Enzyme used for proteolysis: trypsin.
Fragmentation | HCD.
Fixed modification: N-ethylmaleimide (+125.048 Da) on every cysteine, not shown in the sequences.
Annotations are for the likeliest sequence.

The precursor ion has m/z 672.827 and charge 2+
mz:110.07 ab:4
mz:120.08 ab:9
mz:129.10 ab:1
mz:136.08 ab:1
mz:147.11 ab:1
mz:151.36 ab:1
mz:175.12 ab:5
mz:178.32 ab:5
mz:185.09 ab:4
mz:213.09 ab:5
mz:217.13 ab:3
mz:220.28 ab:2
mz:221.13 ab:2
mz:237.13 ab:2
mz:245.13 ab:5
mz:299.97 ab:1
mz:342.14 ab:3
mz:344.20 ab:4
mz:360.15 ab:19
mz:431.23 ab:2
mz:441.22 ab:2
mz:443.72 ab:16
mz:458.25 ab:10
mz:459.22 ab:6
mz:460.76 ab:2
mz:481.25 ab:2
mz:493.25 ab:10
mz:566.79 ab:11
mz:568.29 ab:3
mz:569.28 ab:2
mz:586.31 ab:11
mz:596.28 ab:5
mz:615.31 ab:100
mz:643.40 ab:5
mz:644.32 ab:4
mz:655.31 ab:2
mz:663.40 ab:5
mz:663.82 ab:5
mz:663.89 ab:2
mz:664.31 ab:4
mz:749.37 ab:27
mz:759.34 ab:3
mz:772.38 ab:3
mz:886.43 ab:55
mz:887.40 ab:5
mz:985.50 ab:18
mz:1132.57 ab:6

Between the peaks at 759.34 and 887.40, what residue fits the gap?
Spacing 128.06 -> glutamine (Q), residue mass 128.06.

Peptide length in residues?
Length: 10 residues.

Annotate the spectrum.
110.07 = immonium H, 120.08 = immonium F, 136.08 = immonium Y, 175.12 = y1, 185.09 = a2, 213.09 = b2, 217.13 = int. PF-CO, 237.13 = int. VH, 245.13 = int. PF, 342.14 = b3-H2O, 344.20 = int. PFV, 360.15 = b3, 431.23 = a4, 443.72 = y6^2+, 458.25 = y3, 459.22 = b4, 481.25 = int. PFVH, 493.25 = y7^2+, 566.79 = y8^2+, 568.29 = a5, 569.28 = y4-NH3, 586.31 = y4, 596.28 = b5, 615.31 = y9^2+, 644.32 = int. PFVHY, 663.82 = parent-H2O^2+, 664.31 = parent-NH3^2+, 749.37 = y5, 759.34 = b6, 772.38 = int. PFVHYQ, 886.43 = y6, 887.40 = b7, 985.50 = y7, 1132.57 = y8

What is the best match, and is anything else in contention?
1. DPFVHYQPWR, probability 0.99

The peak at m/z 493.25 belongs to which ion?
m/z 493.25, ion y7^2+, the last 7 residues (VHYQPWR), charge 2+.